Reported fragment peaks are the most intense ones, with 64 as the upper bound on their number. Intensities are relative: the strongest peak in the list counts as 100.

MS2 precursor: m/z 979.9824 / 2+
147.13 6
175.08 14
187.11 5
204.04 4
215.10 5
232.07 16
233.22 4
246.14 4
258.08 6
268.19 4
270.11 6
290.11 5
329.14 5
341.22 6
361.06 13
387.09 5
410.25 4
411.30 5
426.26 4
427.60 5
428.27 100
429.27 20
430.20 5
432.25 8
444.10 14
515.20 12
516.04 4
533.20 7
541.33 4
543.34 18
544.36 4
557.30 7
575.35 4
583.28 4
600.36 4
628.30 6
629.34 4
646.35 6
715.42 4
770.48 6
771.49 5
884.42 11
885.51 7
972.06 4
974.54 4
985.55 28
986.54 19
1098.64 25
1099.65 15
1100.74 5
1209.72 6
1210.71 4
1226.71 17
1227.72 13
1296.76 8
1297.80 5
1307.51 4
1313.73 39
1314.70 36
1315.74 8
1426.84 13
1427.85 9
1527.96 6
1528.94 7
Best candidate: ACADATLSQITNNIDPVGR
ID confidence: high, 99%
Modified residues: none | Chemical formula: C80H135N25O30S | Theoretical neutral mass: 1957.9527 Da | Error: -1.3 ppm | Bonds covered: 13 of 18 | Neutral mass: 1957.950 Da
Peak annotations:
| m/z | ion |
|---|---|
| 232.07 | y2 +GR |
| 428.27 | y4 +PV |
| 543.34 | y5 +D |
| 770.48 | y7 +NI |
| 884.42 | y8 +N |
| 985.55 | y9 +T |
| 1098.64 | y10 +I |
| 1226.71 | y11 +Q |
| 1313.73 | y12 +S |
| 1426.84 | y13 +L |
| 1527.96 | y14 +T |
| 246.14 | b3 +ACA |
| 361.06 | b4 +D |
| 432.25 | b5 +A |
| 533.20 | b6 +T |
| 646.35 | b7 +L |
| 974.54 | b10 +SQI |
| 215.10 | y2-NH3 |
| 410.25 | y4-H2O |
| 411.30 | y4-NH3 |
| 1209.72 | y11-NH3 |
| 1296.76 | y12-NH3 |
| 515.20 | b6-H2O |
| 628.30 | b7-H2O |
| 715.42 | b8-H2O |
| 147.13 | a2 |
| 175.08 | b2 or y1 |
| 429.27 | y4 isotope |
| 516.04 | b6-H2O isotope |
| 544.36 | y5 isotope |
| 885.51 | y8 isotope |
| 986.54 | y9 isotope |
| 1099.65 | y10 isotope |
| 1210.71 | y11-NH3 isotope |
| 1227.72 | y11 isotope |
| 1297.80 | y12-NH3 isotope |
| 1314.70 | y12 isotope |
| 1427.85 | y13 isotope |

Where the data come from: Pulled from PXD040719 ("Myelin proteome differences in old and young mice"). Source organism: Mus musculus. Conditions of this sample: strain: C57BL/6J; material: sciatic nerve myelin fraction (pooled nerves); extract: myelin isolated by sucrose gradient ultracentrifugation. Protease: trypsin. Acquired on Orbitrap Fusion Lumos with HCD. MS2 resolution: low (0.5 m/z tolerance).